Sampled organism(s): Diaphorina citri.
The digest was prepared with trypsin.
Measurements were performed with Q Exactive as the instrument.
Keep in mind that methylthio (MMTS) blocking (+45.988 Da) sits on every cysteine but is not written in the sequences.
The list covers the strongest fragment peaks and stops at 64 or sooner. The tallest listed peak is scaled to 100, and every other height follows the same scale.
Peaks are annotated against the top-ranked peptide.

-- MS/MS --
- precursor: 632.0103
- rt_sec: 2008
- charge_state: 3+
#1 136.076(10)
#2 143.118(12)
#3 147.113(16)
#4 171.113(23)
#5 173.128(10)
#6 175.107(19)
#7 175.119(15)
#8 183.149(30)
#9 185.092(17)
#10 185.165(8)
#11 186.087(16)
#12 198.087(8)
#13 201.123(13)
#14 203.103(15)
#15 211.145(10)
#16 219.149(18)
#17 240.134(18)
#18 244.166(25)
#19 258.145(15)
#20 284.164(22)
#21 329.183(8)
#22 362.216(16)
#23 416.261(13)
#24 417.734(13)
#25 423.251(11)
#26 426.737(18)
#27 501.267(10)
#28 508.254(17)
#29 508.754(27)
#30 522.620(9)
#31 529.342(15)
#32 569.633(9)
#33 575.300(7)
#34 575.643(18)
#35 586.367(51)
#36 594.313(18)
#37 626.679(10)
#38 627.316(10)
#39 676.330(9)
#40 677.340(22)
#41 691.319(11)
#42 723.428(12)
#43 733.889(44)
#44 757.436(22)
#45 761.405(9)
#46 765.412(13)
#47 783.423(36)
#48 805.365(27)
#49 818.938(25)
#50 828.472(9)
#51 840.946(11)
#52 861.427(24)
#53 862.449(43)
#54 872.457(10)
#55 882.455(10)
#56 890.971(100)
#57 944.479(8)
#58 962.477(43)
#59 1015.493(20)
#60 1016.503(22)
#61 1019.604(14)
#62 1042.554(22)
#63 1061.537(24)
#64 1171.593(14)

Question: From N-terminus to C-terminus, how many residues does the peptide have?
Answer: Residues: 18.

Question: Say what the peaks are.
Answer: 143.12 (a(2)); 171.11 (b(2)); 175.12 (y(1)); 240.13 (b(3)-H2O); 258.15 (b(3)); 329.18 (b(4)); 362.22 (y(7)++); 416.26 (y(4)); 417.73 (y(8)-H2O++); 426.74 (y(8)++); 529.34 (y(5)); 586.37 (y(6)); 594.31 (y(17)+++); 677.34 (y(12)++); 723.43 (y(7)); 733.89 (y(13)++); 783.42 (y(14)++); 818.94 (y(15)++); 882.46 (y(17)-NH3++); 890.97 (y(17)++); 1042.55 (b(10)); 1171.59 (b(11))

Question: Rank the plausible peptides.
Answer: LGSAVITREDEHGLALGR
Confidence: 99%